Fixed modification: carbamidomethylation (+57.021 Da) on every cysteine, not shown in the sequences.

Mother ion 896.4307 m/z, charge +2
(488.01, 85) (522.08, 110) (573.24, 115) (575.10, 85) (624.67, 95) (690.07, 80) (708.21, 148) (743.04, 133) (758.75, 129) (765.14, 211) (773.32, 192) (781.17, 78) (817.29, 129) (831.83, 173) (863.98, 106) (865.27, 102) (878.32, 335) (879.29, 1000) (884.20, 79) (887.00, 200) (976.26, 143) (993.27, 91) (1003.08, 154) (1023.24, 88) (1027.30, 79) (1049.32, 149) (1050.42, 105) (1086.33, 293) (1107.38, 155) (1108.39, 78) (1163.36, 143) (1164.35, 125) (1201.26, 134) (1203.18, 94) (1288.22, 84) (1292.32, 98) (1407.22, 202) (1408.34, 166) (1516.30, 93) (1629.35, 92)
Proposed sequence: ASLIDENGNLNEEFAR
ID confidence: 99%
Mods: none; Calculated monoisotopic mass: 1790.8435 Da; Explained intensity: 26%; From protein: EF-hand domain-containing protein (KP509_16G052200, A0A8T2SYV5); Organism: Ceratopteris richardii; Precursor neutral mass: 1790.847 Da
Fragment matches: 522.08 = y4 | 765.14 = y6 +NE | 878.32 = y7 +L | 1049.32 = y9 +GN | 1163.36 = y10 +N | 1292.32 = y11 +E | 817.29 = y14^2 +LID | 1027.30 = b10 | 573.24 = y10-H2O^2 | 1050.42 = y9 13C | 1164.35 = y10 13C

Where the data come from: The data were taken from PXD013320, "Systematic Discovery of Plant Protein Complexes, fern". The sample was prepared from Ceratopteris richardii. Recorded for this sample: run type: fraction series; material: frond extract; extract: native extract, size exclusion chromatography. Peptides were generated by digestion with trypsin. The measurements were made on Orbitrap Fusion. Fragments were measured at unit resolution, so match them within 0.5 m/z.